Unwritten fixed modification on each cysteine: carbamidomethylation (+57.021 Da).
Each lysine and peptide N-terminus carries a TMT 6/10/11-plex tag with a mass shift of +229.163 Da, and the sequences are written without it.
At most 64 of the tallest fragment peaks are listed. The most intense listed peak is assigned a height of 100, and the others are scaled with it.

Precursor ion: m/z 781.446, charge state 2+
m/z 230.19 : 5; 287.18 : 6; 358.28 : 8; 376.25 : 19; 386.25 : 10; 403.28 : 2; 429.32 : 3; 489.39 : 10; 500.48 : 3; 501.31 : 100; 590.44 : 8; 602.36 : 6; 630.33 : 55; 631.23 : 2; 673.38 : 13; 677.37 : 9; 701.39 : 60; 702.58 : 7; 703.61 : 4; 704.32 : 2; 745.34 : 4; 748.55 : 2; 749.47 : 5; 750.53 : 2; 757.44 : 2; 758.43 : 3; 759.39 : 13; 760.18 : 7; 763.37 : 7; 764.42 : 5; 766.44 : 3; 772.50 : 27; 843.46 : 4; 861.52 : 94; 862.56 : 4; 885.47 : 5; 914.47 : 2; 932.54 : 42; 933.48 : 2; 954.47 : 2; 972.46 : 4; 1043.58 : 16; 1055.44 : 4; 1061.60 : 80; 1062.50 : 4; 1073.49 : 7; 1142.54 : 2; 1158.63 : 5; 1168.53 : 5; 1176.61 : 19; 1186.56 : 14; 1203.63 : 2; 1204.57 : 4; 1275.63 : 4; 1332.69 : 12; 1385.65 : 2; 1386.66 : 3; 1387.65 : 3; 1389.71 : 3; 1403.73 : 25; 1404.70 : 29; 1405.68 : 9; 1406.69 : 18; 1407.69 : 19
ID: GVDEAPSSTLK
Estimated confidence: 0.99
Modifications: only the fixed ones
Theoretical neutral mass: 1560.8765 Da
Bond coverage: 9 of 10
Protein match: Helicase SRCAP (SRCAP, Q6ZRS2)
Position in protein: 2876-2886
Observed mass: 1560.877 Da
Assignments:
m/z 230.19 : 5 n/a; 287.18 : 6 b1; 358.28 : 8 a2 or y1-H2O; 376.25 : 19 y1; 386.25 : 10 b2; 403.28 : 2 n/a; 429.32 : 3 n/a; 489.39 : 10 y2; 500.48 : 3 n/a; 501.31 : 100 b3; 590.44 : 8 y3; 602.36 : 6 a4; 630.33 : 55 b4; 631.23 : 2 b4 isotope; 673.38 : 13 a5; 677.37 : 9 y4; 701.39 : 60 b5; 702.58 : 7 b5 isotope; 703.61 : 4 n/a; 704.32 : 2 n/a; 745.34 : 4 n/a; 748.55 : 2 n/a; 749.47 : 5 n/a; 750.53 : 2 n/a; 757.44 : 2 n/a; 758.43 : 3 n/a; 759.39 : 13 n/a; 760.18 : 7 n/a; 763.37 : 7 n/a; 764.42 : 5 n/a; 766.44 : 3 n/a; 772.50 : 27 p-H2O 2+; 843.46 : 4 y6-H2O; 861.52 : 94 y6; 862.56 : 4 y6 isotope; 885.47 : 5 b7; 914.47 : 2 y7-H2O; 932.54 : 42 y7; 933.48 : 2 y7 isotope; 954.47 : 2 b8-H2O; 972.46 : 4 b8; 1043.58 : 16 y8-H2O; 1055.44 : 4 b9-H2O; 1061.60 : 80 y8; 1062.50 : 4 y8 isotope; 1073.49 : 7 b9; 1142.54 : 2 n/a; 1158.63 : 5 n/a; 1168.53 : 5 b10-H2O; 1176.61 : 19 y9; 1186.56 : 14 b10; 1203.63 : 2 n/a; 1204.57 : 4 n/a; 1275.63 : 4 y10; 1332.69 : 12 n/a; 1385.65 : 2 n/a; 1386.66 : 3 n/a; 1387.65 : 3 n/a; 1389.71 : 3 n/a; 1403.73 : 25 n/a; 1404.70 : 29 n/a; 1405.68 : 9 n/a; 1406.69 : 18 n/a; 1407.69 : 19 n/a

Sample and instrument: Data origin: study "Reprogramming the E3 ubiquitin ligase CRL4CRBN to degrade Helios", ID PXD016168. Derived from Homo sapiens. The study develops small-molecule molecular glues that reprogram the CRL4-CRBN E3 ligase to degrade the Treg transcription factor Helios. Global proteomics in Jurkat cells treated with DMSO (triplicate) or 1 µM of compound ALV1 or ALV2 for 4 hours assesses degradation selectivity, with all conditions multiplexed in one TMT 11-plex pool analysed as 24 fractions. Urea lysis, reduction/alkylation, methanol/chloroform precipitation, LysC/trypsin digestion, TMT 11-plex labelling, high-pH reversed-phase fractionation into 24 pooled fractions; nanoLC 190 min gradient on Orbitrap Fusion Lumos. Sample details: run type: fraction series; strain: Jurkat; material: cells; health: T-cell acute lymphoblastic leukemia cell line; time: 4 hours; tmt channels: vehicle (DMSO) x3, ALV1 1 µM, ALV2 1 µM; fraction: 5. Protein digestion was performed with trypsin. Acquired on Orbitrap Fusion Lumos with CID. Fragment tolerance: 0.5 m/z.